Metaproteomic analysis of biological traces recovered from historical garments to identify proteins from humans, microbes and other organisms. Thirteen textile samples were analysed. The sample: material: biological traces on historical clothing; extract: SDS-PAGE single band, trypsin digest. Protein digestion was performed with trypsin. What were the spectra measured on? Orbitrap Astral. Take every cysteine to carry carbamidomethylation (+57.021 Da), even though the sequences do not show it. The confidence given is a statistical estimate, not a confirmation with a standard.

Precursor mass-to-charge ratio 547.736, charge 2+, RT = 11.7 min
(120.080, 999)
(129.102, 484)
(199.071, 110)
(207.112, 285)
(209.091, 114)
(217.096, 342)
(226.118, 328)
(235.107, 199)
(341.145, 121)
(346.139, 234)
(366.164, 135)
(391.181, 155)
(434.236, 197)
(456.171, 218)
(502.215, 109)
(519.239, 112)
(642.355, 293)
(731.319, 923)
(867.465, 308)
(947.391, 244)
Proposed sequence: FSEPDQDEK
ID confidence: firm
Modified residues: none
Calculated mass: 1093.4564 Da
Intensity explained: 77%
Backbone bonds with an ion: 5 of 8
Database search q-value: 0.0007
Residues the ladder does not order: P4-D5, D7-K9
Ion assignments: 120.080 (imm. F) | 129.102 (y1-H2O+) | 207.112 (a2+) | 217.096 (b2-H2O+) | 235.107 (b2+) | 341.145 (int(PDQ)) | 346.139 (b3-H2O+) | 366.164 (y6++) | 391.181 (y3+) | 456.171 (int(PDQD)) | 502.215 (y4-NH3+) | 519.239 (y4+) | 731.319 (y6+) | 947.391 (y8+)